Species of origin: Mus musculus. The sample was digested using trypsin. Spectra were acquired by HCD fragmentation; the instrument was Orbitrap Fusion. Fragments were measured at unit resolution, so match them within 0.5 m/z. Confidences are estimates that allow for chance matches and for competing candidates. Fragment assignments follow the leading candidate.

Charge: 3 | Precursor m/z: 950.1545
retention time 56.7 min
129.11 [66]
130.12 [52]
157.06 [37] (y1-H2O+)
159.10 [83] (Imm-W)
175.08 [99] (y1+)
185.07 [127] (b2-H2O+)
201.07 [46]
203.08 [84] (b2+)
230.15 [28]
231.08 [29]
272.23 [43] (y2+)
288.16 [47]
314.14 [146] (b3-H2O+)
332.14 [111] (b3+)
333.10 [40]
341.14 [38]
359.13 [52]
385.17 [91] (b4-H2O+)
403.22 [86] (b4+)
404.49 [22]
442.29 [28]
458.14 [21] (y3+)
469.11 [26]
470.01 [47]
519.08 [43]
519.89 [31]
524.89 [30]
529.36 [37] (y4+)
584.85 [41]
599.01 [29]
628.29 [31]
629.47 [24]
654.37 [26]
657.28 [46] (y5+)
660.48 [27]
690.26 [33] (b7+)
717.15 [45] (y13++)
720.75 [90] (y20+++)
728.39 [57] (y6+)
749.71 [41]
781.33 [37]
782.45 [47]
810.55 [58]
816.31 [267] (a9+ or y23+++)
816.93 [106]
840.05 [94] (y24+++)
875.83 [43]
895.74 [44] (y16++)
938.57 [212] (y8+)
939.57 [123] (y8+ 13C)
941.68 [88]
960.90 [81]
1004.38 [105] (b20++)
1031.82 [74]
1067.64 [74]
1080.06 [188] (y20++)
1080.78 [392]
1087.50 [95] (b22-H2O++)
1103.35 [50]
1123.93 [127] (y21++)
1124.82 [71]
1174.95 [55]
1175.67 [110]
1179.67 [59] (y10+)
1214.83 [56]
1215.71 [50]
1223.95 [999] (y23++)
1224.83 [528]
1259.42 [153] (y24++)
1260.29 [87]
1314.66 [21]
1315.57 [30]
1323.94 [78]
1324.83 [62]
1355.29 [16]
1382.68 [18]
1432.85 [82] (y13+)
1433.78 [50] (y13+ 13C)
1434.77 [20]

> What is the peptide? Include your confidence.
TTEAPCSPGSQQTKPGVIQPLAQAWPR
Posterior probability: 0.99
Runners-up: none in contention

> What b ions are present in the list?
b2, b3, b4, b7 and b20.

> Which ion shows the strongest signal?
That peak, m/z 1223.95, is y23++: the last 23 residues (PCSPGSQQTKPGVIQPLAQAWPR), charge 2+.

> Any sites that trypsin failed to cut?
No missed sites.